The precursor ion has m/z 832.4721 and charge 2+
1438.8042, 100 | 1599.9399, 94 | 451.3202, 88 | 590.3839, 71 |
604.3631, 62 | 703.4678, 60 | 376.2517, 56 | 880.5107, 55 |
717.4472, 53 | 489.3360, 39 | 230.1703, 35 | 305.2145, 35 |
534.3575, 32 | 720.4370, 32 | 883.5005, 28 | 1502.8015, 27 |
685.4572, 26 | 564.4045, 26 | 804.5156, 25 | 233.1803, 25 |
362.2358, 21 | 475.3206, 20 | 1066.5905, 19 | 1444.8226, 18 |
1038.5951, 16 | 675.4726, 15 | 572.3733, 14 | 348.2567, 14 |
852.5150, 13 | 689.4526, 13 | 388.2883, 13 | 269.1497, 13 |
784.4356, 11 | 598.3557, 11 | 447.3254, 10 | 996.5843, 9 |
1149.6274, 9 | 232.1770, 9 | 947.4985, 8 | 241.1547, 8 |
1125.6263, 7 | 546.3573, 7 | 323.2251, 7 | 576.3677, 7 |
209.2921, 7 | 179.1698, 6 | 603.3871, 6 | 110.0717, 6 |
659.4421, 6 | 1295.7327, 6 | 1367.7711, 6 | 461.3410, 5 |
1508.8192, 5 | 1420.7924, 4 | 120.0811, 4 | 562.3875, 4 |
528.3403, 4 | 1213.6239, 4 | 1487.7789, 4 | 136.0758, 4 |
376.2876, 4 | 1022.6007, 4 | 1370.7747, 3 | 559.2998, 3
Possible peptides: {"(tmtpro)-GIEIYWM(ox)K(tmtpro)": "secure"}
Mods: a TMTpro tag on the N-terminus, oxidation on M7 and a TMTpro tag on K8; Monoisotopic mass: 1662.9300 Da; Mass error: -0.2 ppm; Intensity explained: 42%; Bonds covered: 7 of 7; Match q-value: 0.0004; From protein: Inter-alpha-trypsin inhibitor heavy chain H3 (LOC103062259, A0A9F2RDP0); Residues: 42-49; Protein's organism: Python bivittatus; Neutral mass: 1662.930 Da
Fragment annotation: 136.0758 [Imm-Y], 305.2145 [intact tag], 362.2358 [b1], 447.3254 [a2], 451.3202 [y1], 475.3206 [b2], 534.3575 [y2-CH4SO], 576.3677 [a3], 598.3557 [y2], 604.3631 [b3], 689.4526 [a4], 717.4472 [b4], 720.4370 [y3-CH4SO], 784.4356 [y3], 852.5150 [a5], 880.5107 [b5], 883.5005 [y4-CH4SO], 947.4985 [y4], 996.5843 [y5-CH4SO], 1038.5951 [a6], 1066.5905 [b6], 1125.6263 [y6-CH4SO], 1149.6274 [b7-CH4SO], 1213.6239 [b7]

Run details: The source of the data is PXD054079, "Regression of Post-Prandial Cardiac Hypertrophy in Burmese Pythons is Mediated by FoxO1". The sample was prepared from Python bivittatus. Digest: trypsin. Note that the instrument was Q Exactive HF-X. Multiply charged fragments may be listed at their singly charged m/z, since the data were charge-deconvoluted.